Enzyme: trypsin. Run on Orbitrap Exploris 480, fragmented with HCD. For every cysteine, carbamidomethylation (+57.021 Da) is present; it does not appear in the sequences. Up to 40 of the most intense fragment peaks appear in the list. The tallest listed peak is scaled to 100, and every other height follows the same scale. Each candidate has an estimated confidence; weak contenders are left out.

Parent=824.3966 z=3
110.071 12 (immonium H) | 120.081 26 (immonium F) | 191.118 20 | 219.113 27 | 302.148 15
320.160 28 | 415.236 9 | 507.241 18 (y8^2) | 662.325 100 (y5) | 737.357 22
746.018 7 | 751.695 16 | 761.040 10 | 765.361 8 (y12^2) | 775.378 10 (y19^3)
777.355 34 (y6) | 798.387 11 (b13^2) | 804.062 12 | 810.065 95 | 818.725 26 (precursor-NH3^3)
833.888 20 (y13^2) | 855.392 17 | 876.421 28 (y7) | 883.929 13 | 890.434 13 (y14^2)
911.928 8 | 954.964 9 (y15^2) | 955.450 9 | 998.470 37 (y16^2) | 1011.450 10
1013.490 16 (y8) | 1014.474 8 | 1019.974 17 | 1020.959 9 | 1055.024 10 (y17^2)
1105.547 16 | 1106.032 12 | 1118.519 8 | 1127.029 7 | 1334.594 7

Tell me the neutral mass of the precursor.
Take the m/z, subtract 1.00728, multiply what remains by 3, and you get 2470.168 Da.

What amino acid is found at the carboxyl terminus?
The residue is arginine (R).

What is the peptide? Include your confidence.
  FSQLSELHCDKLHVDPENFR: almost certain, 99%